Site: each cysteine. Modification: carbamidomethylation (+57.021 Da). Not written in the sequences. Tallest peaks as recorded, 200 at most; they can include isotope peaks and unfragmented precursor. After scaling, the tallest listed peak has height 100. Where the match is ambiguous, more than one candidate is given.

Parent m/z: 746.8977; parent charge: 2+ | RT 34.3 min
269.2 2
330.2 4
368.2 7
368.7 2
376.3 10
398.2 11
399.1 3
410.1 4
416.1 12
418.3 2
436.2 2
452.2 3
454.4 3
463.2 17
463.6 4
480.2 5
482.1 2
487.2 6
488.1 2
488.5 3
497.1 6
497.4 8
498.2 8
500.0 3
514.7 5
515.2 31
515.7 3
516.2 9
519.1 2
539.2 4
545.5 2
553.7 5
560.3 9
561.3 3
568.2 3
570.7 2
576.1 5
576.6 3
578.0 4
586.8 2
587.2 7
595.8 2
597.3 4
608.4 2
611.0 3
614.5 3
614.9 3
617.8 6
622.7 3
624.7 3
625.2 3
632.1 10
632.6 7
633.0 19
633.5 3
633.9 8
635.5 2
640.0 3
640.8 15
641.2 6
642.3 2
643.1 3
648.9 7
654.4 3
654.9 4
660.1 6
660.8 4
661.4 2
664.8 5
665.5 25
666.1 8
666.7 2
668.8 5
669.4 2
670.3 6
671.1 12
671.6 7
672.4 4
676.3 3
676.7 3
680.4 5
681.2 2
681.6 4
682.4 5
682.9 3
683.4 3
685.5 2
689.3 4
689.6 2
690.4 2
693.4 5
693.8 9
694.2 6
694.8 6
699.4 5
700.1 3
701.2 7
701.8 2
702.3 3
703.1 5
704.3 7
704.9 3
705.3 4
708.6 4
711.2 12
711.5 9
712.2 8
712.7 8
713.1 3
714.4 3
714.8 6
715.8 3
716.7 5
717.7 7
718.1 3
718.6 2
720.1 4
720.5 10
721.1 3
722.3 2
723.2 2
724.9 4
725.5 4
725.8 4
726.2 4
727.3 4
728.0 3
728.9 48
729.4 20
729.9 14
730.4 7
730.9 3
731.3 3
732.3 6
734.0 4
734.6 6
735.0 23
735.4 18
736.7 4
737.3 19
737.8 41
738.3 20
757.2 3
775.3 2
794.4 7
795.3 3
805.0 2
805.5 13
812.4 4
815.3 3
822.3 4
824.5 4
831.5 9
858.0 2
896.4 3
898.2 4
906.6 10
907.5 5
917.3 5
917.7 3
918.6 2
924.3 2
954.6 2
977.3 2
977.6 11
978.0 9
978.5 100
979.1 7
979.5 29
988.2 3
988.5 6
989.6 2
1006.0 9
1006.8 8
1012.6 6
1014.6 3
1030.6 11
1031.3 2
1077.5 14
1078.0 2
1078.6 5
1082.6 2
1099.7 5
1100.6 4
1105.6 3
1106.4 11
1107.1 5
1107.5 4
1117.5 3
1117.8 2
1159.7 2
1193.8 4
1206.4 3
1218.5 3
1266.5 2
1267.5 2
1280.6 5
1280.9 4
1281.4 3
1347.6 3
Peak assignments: 376.3 y3+ +TQK, 463.2 y4+ +S, 805.5 y7+ +TQL, 906.6 y8+ +T, 977.6 y9+ +A, 1106.4 y10+ +E, 640.8 y12++ +SS, 587.2 b6+, 1030.6 b10+, 498.2 b5-H2O+, 737.8 precursor-H2O++, 907.5 y8+ M+1
Sequence: LVSSEATTQLSTQK (99%)
Calculated monoisotopic mass: 1491.7781 Da; Explained intensity: 12%; Bonds covered: 7 of 13; Stretches of unproven order: L1-V2, T8-L10, T12-K14

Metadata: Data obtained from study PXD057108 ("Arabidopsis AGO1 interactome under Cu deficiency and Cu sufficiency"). Species: Arabidopsis thaliana. The sample: strain: Col-0; material: seedlings; time: 12 days growth; extract: Strep-Tactin affinity purification of TST-AGO1 complexes. The protein sample was treated with trypsin for digestion. Instrument: Orbitrap Fusion (fragmentation by CID). The fragment scans are low resolution (about ±0.5 m/z).